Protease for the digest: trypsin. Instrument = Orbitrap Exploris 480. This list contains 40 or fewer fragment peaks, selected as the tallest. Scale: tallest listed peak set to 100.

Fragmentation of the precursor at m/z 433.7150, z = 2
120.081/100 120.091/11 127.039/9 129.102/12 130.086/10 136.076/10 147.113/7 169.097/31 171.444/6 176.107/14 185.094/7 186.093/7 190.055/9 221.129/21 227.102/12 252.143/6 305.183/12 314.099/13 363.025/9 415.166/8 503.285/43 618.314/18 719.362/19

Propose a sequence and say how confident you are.
* FTDPTTGK (99%)

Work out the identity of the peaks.
147.11 = y1+, 305.18 = y3+, 503.29 = y5+, 252.14 = y5++, 618.31 = y6+, 719.36 = y7+, 129.10 = y1-H2O+, 130.09 = y1-NH3+, 221.13 = a2+, 120.08 = imm. F

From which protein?
alpha,alpha-trehalase (AO090120000052, Q2U6X8, Aspergillus oryzae), residues 383 to 390.

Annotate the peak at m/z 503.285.
The ion observed at m/z 503.285 is y5+. It represents the last 5 residues (PTTGK), charge 1+.

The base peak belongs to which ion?
You are looking at imm. F at m/z 120.081, which corresponds to the immonium ion of phenylalanine.

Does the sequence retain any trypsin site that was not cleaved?
Zero missed sites.